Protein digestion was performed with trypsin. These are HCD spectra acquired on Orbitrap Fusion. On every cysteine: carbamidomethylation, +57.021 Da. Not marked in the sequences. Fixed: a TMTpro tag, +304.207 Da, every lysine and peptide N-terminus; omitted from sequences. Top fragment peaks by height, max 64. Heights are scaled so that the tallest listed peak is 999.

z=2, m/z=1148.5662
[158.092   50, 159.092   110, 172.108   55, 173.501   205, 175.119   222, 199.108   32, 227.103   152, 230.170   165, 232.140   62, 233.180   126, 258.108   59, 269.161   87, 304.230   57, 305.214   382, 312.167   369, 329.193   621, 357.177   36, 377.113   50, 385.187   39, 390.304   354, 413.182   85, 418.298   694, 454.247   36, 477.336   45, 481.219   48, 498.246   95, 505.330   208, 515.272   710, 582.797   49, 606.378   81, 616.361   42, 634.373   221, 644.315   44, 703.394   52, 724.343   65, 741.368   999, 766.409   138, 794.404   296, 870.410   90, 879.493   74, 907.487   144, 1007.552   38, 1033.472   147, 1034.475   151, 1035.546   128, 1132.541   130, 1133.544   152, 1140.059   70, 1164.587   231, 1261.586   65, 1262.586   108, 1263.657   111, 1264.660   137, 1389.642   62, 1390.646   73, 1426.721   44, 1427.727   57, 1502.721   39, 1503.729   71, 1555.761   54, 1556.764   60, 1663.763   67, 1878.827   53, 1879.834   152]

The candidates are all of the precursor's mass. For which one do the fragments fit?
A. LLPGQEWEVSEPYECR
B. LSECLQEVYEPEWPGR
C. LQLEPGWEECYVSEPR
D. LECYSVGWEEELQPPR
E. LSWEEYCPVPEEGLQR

Answer: B
Series b and y, matched ions: 3 for A, 23 for B, 3 for C, 4 for D and 4 for E.

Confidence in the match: almost certain
Fragment ions:
175.119 y1
232.140 y2
329.193 y3
515.272 y4
644.315 y5
741.368 y6
870.410 y7
1033.472 y8
1132.541 y9
1261.586 y10
1389.642 y11
1502.721 y12
1878.827 y15
418.298 b1
505.330 b2
634.373 b3
794.404 b4
907.487 b5
1035.546 b6
1164.587 b7
1263.657 b8
1426.721 b9
1555.761 b10
158.092 y1-17
312.167 y3-17
498.246 y4-17
724.343 y6-17
616.361 b3-18
390.304 a1
477.336 a2
606.378 a3
766.409 a4
879.493 a5
1007.552 a6
1140.059 precursor-17^2
199.108 EP-28 internal
227.103 EP internal
258.108 QE internal
357.177 QEV internal
377.113 SEC internal
413.182 PEW internal
159.092 imm. W
305.214 whole tag
1034.475 y8 13C
1133.544 y9 13C
1264.660 b8 13C
1390.646 y11 13C
1427.727 b9 13C
1503.729 y12 13C
1556.764 b10 13C